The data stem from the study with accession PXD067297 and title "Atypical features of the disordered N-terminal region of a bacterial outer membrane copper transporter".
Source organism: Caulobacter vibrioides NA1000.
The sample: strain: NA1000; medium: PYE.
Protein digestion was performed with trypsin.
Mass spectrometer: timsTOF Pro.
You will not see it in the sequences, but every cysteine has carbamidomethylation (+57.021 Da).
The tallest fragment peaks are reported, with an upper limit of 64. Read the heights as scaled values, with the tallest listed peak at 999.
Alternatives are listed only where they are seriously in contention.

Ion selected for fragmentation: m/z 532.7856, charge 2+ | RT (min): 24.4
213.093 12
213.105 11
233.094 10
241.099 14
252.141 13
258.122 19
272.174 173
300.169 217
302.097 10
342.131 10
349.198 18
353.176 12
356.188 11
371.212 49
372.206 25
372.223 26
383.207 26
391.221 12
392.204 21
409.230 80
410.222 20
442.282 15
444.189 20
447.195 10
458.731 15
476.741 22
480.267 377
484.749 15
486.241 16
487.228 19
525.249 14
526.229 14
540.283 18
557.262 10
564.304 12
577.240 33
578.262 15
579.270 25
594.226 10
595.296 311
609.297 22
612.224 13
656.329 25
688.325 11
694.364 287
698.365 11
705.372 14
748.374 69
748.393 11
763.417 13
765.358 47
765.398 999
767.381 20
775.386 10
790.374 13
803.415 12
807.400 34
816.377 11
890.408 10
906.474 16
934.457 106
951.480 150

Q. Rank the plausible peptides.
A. IWAVDAPHR
Confidence: confident

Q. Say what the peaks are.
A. 258.12: internal WA, 272.17: a2+, 300.17: b2+, 371.21: b3+, 383.21: y7++, 391.22: y3-H2O+, 392.20: y3-NH3+, 409.23: y3+, 480.27: y4+, 578.26: y5-NH3+, 595.30: y5+, 694.36: y6+, 748.37: y7-NH3+, 765.40: y7+, 934.46: y8-NH3+, 951.48: y8+

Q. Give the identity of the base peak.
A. Peak m/z 765.398 -> y7+: the last 7 residues (AVDAPHR), charge 1+.

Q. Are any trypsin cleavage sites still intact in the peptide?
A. No, none.

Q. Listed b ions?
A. b2 and b3.

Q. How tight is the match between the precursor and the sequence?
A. The calculated m/z is 532.7854, so the error is +0.3 ppm.